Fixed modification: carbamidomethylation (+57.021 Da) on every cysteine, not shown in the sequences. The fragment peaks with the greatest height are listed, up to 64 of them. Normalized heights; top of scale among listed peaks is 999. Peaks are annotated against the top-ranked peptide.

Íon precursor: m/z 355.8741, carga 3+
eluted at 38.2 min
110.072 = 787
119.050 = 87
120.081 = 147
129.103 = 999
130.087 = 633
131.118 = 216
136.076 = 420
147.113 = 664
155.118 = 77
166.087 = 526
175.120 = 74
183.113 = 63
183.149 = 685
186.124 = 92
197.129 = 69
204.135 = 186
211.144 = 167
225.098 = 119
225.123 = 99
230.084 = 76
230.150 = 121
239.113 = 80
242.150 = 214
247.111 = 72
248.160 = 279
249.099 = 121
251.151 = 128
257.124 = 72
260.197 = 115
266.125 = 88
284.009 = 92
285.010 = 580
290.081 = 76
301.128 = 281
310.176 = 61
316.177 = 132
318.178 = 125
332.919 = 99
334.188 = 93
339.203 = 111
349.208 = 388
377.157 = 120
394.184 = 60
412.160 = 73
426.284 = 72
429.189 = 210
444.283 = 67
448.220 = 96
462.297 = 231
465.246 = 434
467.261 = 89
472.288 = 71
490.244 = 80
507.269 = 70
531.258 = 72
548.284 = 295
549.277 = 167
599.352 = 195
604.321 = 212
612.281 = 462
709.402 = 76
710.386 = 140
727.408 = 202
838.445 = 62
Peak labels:
110.072 immonium H
129.103 y(1)-18
130.087 y(1)-17
147.113 y(1)
183.149 a(2)
211.144 b(2)
230.150 y(2)-18
248.160 y(2)
339.203 b(3)
349.208 y(3)
394.184 int QQH
444.283 y(4)-18
462.297 y(4)
467.261 b(4)
507.269 int LQQH
599.352 y(5)
604.321 b(5)
709.402 y(6)-18
710.386 y(6)-17
727.408 y(6)
838.445 y(7)-17
ID: PLQQHLTTK
Certainty: 0.99
Mods: none | Precursor error: +2.5 ppm | Intensity explained: 48% | Organism: Homo sapiens | Observed mass: 1064.600 Da | Residues the ladder does not order: P1-L2

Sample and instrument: Taxonomy: Homo sapiens. Recorded for this sample: strain: HEK293T; material: cells; method: Q Exactive, data-dependent MS/MS. The proteins had been digested by trypsin. Method used for fragmentation: HCD.